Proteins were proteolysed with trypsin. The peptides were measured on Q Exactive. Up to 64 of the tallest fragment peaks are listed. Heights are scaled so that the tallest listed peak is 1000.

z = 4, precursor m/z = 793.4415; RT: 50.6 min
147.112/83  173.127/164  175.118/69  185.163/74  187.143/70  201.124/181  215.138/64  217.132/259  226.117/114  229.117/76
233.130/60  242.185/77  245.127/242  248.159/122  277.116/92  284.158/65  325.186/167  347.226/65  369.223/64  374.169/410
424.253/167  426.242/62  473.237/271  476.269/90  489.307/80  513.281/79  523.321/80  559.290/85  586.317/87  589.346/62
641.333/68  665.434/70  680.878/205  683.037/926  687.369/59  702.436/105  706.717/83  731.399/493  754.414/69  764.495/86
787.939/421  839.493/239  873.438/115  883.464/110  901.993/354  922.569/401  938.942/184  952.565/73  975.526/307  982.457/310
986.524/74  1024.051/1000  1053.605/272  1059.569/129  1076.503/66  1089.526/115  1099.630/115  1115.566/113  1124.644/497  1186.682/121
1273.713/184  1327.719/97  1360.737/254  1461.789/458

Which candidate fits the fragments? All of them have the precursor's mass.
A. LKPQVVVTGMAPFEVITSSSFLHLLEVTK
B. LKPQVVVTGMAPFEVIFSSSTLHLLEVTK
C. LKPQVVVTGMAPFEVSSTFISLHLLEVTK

A.

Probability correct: 0.99
Annotated peaks: 147.112 y1, 173.127 int. VT-CO, 187.143 int. IT-CO, 201.124 int. VT, 215.138 int. IT, 217.132 int. PF-CO, 226.117 int. PQ, 229.117 int. EV, 242.185 b2, 245.127 int. PF, 248.159 y2, 277.116 int. FE, 325.186 int. PQV, 347.226 y3, 374.169 int. PFE, 424.253 int. PQVV, 473.237 int. PFEV, 476.269 y4, 523.321 int. PQVVV, 586.317 int. PFEVI, 589.346 y5, 665.434 b6, 680.878 y12 2+, 683.037 y18 3+, 687.369 int. PFEVIT, 702.436 y6, 706.717 y19 3+, 731.399 y13 2+, 764.495 b7, 787.939 y14 2+, 839.493 y7, 901.993 y16 2+, 922.569 b9, 975.526 y17 2+, 1024.051 y18 2+, 1053.605 b10, 1059.569 y19 2+, 1124.644 b11, 1186.682 y10, 1273.713 y11, 1360.737 y12, 1461.789 y13